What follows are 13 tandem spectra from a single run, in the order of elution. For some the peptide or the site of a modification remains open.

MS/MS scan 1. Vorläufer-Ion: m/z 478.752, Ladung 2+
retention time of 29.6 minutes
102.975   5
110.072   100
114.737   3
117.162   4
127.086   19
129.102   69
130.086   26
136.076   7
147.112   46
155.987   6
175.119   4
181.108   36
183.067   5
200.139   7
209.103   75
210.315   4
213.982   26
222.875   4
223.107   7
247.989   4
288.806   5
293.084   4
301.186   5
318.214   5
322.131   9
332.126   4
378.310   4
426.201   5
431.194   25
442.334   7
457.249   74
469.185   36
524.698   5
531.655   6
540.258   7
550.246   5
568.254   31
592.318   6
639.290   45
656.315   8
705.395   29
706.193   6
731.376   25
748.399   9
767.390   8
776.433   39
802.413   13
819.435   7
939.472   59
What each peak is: imm H at 110.072, y(1)-H2O at 129.102, y(1)-NH3 at 130.086, y(1) at 147.112, a(2) at 181.108, b(2) at 209.103, y(2)-NH3 at 301.186, y(2) at 318.214, b(3)-H2O at 322.131, internal-AME at 332.126, internal-AMEV at 431.194, b(4) at 469.185, a(5) at 540.258, b(5)-H2O at 550.246, b(5) at 568.254, b(6) at 639.290, y(6)-NH3 at 731.376, y(6) at 748.399, y(7)-NH3 at 802.413, y(7) at 819.435
Top candidate: HAMEVAK[Carbamyl]K
Estimated probability: 0.90
Could also be: none in contention
Formula: C40H69N13O12S; Residues whose order the peaks leave open: M3-E4

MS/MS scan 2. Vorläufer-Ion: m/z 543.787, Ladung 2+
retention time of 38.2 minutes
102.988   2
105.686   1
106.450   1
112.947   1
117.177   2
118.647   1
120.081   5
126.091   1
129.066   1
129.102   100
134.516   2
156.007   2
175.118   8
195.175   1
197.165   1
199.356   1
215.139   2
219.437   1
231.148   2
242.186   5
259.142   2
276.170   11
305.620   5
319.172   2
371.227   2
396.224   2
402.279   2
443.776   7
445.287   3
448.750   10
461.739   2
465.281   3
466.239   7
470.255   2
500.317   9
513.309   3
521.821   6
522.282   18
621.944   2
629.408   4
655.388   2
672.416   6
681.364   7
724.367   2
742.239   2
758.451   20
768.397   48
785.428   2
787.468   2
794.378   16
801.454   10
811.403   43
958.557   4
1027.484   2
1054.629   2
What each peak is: imm F at 120.081, y(1) at 175.118, b(2)-NH3 at 259.142, b(2) at 276.170, y(3) at 319.172, y(8)-NH3^2+ at 461.739, y(4) at 466.239, y(8)^2+ at 470.255, y(6) at 724.367, b(6) at 768.397, y(7)-NH3 at 794.378, y(7) at 811.403
Top candidate: FKSSK[Carbamyl]FGSR
Estimated probability: 0.85
Could also be: none in contention
Formula: C48H75N15O14; Residues whose order the peaks leave open: S4-K5, G7-S8

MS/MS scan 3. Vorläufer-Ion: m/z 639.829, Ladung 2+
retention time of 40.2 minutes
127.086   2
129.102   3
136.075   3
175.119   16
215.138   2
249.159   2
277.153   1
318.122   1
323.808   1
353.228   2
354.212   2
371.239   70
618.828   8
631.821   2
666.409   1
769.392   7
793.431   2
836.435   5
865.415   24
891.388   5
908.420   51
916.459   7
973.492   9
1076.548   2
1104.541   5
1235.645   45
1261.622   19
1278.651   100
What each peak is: y(1) at 175.119, y(3)-H2O at 353.228, y(3)-NH3 at 354.212, y(3) at 371.239, y(7)-NH3 at 769.392, b(8)-NH3 at 891.388, b(8) at 908.420, y(8)-NH3 at 916.459, a(10) at 1076.548, b(10) at 1104.541, parent at 1278.651
Top candidate: SSK[Carbamyl]FGSRDPVR
Estimated probability: 0.35
Could also be: none in contention

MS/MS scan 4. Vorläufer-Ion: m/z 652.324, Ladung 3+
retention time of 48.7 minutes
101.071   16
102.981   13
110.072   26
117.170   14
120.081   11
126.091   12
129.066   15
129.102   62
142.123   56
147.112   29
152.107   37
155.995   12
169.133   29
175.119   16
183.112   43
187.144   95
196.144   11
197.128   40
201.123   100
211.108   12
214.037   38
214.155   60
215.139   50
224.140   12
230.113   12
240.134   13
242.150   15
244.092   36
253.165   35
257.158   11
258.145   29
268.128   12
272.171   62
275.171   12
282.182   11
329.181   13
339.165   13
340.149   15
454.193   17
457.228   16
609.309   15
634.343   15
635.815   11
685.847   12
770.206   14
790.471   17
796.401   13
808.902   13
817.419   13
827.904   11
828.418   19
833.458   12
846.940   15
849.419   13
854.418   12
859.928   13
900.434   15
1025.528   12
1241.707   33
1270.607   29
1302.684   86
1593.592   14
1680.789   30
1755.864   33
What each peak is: imm Q at 101.071, imm H at 110.072, imm K(ac)-NH3 at 126.091, y(1) at 175.119, a(2) at 201.123, b(2)-H2O at 211.108, internal-GAD at 244.092, a(3) at 258.145, b(3)-H2O at 268.128, y(2) at 272.171, b(4)-H2O at 339.165, b(5)-H2O at 454.193, internal-DLVE at 457.228, y(5) at 609.309, y(10)^2+ at 635.815, y(15)-H2O^2+ at 854.418, y(7) at 900.434, y(10) at 1270.607
Top candidate: EVGADLVEAK[Acetyl]YQHAEPR selected as M+1
Estimated probability: 0.85
Could also be: none in contention
Formula: C85H132N24O29; Residues whose order the peaks leave open: E1-V7, E8-K10, Y11-Q12, H13-E15

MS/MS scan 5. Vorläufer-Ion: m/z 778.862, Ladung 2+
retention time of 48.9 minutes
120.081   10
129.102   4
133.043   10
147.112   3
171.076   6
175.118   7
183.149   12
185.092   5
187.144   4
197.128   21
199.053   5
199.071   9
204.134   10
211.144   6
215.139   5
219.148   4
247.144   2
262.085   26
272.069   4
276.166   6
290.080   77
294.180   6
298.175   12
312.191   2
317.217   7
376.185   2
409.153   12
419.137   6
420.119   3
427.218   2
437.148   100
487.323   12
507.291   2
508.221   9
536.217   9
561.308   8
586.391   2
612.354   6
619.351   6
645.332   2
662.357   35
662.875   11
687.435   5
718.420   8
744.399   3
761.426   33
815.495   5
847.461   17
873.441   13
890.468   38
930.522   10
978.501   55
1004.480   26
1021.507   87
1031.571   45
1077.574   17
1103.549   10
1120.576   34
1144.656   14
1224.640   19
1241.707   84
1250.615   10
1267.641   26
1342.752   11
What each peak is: imm F at 120.081, a(1) at 133.043, y(1) at 175.118, internal-FV-CO at 219.148, internal-FV at 247.144, a(2) at 262.085, b(2)-H2O at 272.069, y(2) at 276.166, b(2) at 290.080, internal-EFV at 376.185, a(3) at 409.153, b(3)-H2O at 419.137, b(3) at 437.148, a(4) at 508.221, b(4) at 536.217, y(4) at 561.308, y(5)-NH3 at 645.332, y(5) at 662.357, y(6)-NH3 at 744.399, y(6) at 761.426, y(7)-NH3 at 873.441, y(7) at 890.468, y(8)-NH3 at 1004.480, y(8) at 1021.507, y(9)-NH3 at 1103.549, y(9) at 1120.576, y(10)-NH3 at 1250.615, y(10) at 1267.641
Top candidate: C[Carbamidomethyl]EFVMEVTNK[Carbamyl]TR
Estimated probability: 0.90
Could also be: none in contention
Formula: C64H105N19O22S2; Residues whose order the peaks leave open: C1-E2, N9-K10

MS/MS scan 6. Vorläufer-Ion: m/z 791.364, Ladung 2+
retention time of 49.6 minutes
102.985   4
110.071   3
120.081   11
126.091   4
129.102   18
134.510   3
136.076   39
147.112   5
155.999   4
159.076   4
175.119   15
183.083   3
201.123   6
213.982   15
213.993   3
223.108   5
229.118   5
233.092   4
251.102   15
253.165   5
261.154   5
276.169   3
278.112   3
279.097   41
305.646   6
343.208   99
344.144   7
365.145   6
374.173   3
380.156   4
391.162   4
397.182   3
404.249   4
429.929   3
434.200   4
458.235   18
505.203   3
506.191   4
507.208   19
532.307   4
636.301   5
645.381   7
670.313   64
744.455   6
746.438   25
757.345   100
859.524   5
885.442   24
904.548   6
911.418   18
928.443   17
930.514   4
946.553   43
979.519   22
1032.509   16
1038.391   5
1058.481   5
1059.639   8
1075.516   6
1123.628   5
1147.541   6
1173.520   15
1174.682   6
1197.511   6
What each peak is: imm F at 120.081, imm K(ac)-NH3 at 126.091, imm Y at 136.076, y(1) at 175.119, internal-DL-CO at 201.123, internal-DL at 229.118, a(2) at 251.102, b(2) at 279.097, y(3) at 343.208, internal-DLD at 344.144, b(3)-H2O at 374.173, y(4) at 458.235, b(4) at 507.208, y(6) at 670.313, y(7) at 757.345, b(7) at 911.418
Top candidate: YDLDFK[Acetyl]SPDDPAR selected as M+1
Estimated probability: 0.98
Could also be: none in contention
Formula: C70H101N17O25; Residues whose order the peaks leave open: Y1-D2, L3-D4, F5-K6, P8-D9, P11-A12

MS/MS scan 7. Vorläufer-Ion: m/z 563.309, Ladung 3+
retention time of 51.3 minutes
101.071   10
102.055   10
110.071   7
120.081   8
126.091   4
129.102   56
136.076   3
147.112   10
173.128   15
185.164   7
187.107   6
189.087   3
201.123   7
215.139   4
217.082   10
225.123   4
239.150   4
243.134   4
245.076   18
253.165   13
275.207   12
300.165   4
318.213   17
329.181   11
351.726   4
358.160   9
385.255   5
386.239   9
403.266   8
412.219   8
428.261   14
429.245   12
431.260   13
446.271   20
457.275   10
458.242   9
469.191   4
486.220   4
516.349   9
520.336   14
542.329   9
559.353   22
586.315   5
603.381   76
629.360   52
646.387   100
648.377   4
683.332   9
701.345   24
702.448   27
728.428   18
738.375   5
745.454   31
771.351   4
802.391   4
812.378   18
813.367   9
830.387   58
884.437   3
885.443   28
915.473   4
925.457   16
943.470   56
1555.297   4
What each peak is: imm Q at 101.071, imm E at 102.055, y(1)-H2O at 129.102, y(1) at 147.112, internal-SL-CO at 173.128, internal-VS at 187.107, internal-SL at 201.123, internal-LE-CO at 215.139, internal-ED-CO at 217.082, internal-LE-H2O at 225.123, internal-LE at 243.134, internal-ED at 245.076, internal-QK[Carbamyl] at 300.165, y(2) at 318.213, internal-SLQ at 329.181, internal-LED at 358.160, y(3)-H2O at 428.261, y(3)-NH3 at 429.245, y(3) at 446.271, b(4) at 457.275, internal-QLED at 486.220, y(4)-NH3 at 542.329, y(4) at 559.353, b(5) at 586.315, y(5)-NH3 at 629.360, y(5) at 646.387, b(6)-H2O at 683.332, b(6) at 701.345, y(6)-NH3 at 728.428, y(6) at 745.454, a(7) at 802.391, b(7)-H2O at 812.378, b(7)-NH3 at 813.367, b(7) at 830.387, a(8) at 915.473, b(8)-H2O at 925.457, b(8) at 943.470
Top candidate: SKQLEDELVSLQK[Carbamyl]K
Estimated probability: 0.90
Could also be: none in contention
Formula: C72H126N20O26; Residues whose order the peaks leave open: S1-L4

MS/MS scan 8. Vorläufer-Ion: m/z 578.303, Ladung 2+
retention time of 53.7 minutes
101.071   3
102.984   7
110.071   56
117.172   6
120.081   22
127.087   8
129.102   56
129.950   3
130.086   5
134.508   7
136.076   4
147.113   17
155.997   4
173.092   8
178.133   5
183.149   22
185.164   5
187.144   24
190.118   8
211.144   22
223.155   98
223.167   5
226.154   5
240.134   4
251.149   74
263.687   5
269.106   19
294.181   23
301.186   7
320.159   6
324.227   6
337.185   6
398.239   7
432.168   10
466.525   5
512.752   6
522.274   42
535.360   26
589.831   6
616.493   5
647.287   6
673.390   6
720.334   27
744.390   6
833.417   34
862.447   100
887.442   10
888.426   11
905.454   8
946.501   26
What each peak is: imm H at 110.071, imm F at 120.081, y(1)-H2O at 129.102, y(1)-NH3 at 130.086, y(1) at 147.113, a(2) at 223.155, b(2) at 251.149, y(2) at 294.181, y(4) at 522.274, y(7)-NH3 at 887.442
Top candidate: HLPK[Acetyl]DPMFK selected as M+1
Estimated probability: 0.99
Could also be: none in contention
Formula: C54H83N13O13S; Residues whose order the peaks leave open: H1-L2, P3-D5, P6-M7

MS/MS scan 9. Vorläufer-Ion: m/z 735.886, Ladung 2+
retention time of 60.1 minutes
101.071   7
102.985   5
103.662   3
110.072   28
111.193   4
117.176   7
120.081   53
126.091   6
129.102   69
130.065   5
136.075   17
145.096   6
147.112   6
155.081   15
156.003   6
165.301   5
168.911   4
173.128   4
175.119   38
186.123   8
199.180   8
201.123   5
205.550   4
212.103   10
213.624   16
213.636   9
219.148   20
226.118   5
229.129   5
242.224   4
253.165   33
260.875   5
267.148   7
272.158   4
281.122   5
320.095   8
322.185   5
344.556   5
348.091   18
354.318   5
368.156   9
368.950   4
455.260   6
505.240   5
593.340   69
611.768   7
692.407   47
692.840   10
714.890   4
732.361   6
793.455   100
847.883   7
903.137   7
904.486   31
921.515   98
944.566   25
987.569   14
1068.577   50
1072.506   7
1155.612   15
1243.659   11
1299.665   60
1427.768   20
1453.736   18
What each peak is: imm Q at 101.071, imm F at 120.081, imm K(ac)-NH3 at 126.091, internal-TV-CO at 173.128, y(1) at 175.119, internal-TV at 201.123, internal-SAL at 272.158, y(2) at 322.185, y(5) at 593.340, y(6) at 692.407, y(7) at 793.455, y(8)-NH3 at 904.486, y(8) at 921.515, y(9) at 1068.577, y(10) at 1155.612, y(12) at 1299.665
Top candidate: K[Acetyl]GSSFQTVSALFR selected as M+1
Estimated probability: 0.99
Could also be: none in contention
Formula: C66H104N18O20; Residues whose order the peaks leave open: G2-S3, S9-L11

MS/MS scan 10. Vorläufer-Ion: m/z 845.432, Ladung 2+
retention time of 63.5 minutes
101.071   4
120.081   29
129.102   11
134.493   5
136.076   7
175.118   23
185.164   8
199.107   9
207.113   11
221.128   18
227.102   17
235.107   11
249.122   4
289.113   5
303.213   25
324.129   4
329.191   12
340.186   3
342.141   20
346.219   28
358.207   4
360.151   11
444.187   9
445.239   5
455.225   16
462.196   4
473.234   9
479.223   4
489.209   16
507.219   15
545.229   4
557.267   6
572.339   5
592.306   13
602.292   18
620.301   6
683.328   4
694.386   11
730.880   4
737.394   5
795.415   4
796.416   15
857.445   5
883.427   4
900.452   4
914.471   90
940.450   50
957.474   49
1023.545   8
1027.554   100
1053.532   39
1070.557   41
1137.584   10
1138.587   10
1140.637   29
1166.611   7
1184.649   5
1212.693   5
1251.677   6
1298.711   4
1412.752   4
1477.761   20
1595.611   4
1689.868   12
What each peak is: imm F at 120.081, imm Y at 136.076, y(1) at 175.118, a(2) at 207.113, b(2) at 235.107, internal-SGGS at 289.113, y(2)-NH3 at 329.191, y(2) at 346.219, a(6) at 479.223, b(6)-H2O at 489.209, b(6) at 507.219, a(7) at 592.306, b(7)-H2O at 602.292, b(7) at 620.301, y(5) at 737.394, y(6)-NH3 at 883.427, y(6) at 900.452, y(7)-NH3 at 940.450, y(7) at 957.474, y(8)-NH3 at 1053.532, y(8) at 1070.557, y(9)-NH3 at 1166.611
Top candidate: FSGGSAIIGYYLDK[Carbamyl]R
Estimated probability: 0.85
Could also be: none in contention
Formula: C77H116N20O23; Residues whose order the peaks leave open: F1-S2, G3-A6, Y11-D13

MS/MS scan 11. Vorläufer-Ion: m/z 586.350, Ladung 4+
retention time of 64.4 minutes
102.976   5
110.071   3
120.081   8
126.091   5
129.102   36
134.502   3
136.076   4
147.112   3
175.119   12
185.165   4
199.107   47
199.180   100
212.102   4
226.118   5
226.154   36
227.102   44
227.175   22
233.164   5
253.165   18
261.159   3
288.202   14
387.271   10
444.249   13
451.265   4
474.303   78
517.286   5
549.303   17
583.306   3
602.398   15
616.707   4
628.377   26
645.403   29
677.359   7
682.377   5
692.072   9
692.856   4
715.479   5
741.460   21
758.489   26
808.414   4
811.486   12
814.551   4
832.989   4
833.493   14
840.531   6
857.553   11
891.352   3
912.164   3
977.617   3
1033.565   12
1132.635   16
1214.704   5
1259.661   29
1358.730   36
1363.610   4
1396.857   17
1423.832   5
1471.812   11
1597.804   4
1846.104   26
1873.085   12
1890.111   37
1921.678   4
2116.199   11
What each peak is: y(1) at 175.119, internal-PE-CO at 199.107, a(2) at 199.180, internal-PQ at 226.118, internal-PK at 226.154, internal-PE at 227.102, b(2) at 227.175, y(2) at 288.202, y(3) at 387.271, internal-PKPQ at 451.265, y(4) at 474.303, internal-PEPKP at 549.303, internal-PKEEV at 583.306, y(5)-NH3 at 628.377, y(5) at 645.403, internal-PEPKPQ at 677.359, internal-PKEEVV at 682.377, y(6)-NH3 at 741.460, y(6) at 758.489, y(14)^2+ at 832.989, y(7)-NH3 at 840.531, y(7) at 857.553, y(10) at 1214.704, y(16)-NH3 at 1873.085, y(16) at 1890.111, y(18) at 2116.199
Top candidate: LLPEPKPQPKEEVVLK[Carbamyl]SVLR
Estimated probability: 0.90
Could also be: none in contention
Formula: C107H184N28O30; Residues whose order the peaks leave open: P3-E4, P5-K6, P7-K10, E11-V13

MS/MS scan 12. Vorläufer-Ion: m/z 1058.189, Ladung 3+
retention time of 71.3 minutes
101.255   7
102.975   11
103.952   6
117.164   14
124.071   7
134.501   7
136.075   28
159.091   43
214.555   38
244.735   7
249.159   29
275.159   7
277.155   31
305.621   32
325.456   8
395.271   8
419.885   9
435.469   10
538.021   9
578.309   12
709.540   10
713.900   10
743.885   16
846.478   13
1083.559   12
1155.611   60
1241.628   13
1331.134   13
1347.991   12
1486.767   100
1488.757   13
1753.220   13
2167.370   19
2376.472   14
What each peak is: imm Y at 136.075, imm W at 159.091, a(2) at 249.159, b(2) at 277.155, y(10)^2+ at 578.309, y(13)^2+ at 743.885, y(7) at 846.478, y(10) at 1155.611, y(13) at 1486.767
Top candidate: YLWDASVEPDPEK[Acetyl]IPSFPPDLGFPERK selected as M+1
Estimated probability: 0.60
Could also be: none in contention

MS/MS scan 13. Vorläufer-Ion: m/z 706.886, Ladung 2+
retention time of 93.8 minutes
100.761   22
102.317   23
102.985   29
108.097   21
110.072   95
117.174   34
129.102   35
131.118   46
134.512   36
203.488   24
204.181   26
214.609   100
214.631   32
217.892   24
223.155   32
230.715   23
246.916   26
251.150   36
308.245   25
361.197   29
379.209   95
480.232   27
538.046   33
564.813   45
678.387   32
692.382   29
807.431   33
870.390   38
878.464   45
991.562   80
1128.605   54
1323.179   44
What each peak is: no assignments
Top candidate: unassigned

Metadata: This sample is of Mus musculus origin. The study asks how reduced PABPN1 levels cause muscle wasting by comparing proteome and acetylome of mouse muscles expressing shRNA against PABPN1 with control muscles. Acetylated peptides were enriched with anti-acetyl-lysine beads and analysed alongside total proteomes. Conditions of this sample: genotype: PABPN1 knockdown (shRNA); extract: acetyl-lysine peptide enrichment. The proteins had been digested by trypsin. Spectra were acquired on Q Exactive.